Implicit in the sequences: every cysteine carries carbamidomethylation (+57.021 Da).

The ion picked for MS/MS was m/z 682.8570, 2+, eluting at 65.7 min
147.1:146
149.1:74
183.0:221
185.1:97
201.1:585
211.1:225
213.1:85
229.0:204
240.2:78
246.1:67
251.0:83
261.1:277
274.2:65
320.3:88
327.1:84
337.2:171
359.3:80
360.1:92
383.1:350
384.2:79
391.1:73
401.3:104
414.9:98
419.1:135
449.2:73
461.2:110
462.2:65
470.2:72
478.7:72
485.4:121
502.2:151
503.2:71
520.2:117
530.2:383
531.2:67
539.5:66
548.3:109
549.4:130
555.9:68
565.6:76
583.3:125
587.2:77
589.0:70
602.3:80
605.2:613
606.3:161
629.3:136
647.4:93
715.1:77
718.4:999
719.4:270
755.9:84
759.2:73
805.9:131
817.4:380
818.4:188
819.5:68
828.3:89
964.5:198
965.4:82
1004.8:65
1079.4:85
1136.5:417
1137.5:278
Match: EVGDFVIGSTVNK
Confidence in the match: very strong
Mods: none
Precursor error: +0.8 ppm
Intensity explained: 66%
Bond coverage: 10 of 12
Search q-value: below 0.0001
From protein: P-type Cu(+) transporter (HMPREF0389_01689, E8RK89)
Organism: Filifactor alocis
Precursor neutral mass: 1363.699 Da
Explained peaks: 147.1: y1 | 201.1: a2 | 211.1: b2-H2O | 229.0: b2 | 261.1: y2 | 360.1: y3 | 383.1: b4-H2O | 384.2: b4-H2O isotope | 401.3: b4 | 461.2: y4 | 520.2: a5 | 530.2: b5-H2O | 548.3: y5 or b5 | 587.2: y6-H2O | 605.2: y6 | 606.3: y6 isotope | 629.3: b6-H2O | 718.4: y7 | 719.4: y7 isotope | 817.4: y8 | 818.4: y8 isotope | 964.5: y9 | 965.4: y9 isotope | 1079.4: y10 | 1136.5: y11 | 1137.5: y11 isotope

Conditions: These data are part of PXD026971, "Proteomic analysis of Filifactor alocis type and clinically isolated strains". Sample source (organism): Filifactor alocis. The digest was prepared with trypsin. MS instrument: Orbitrap Fusion | fragmentation: HCD. Fragments were measured at unit resolution, so match them within 0.5 m/z.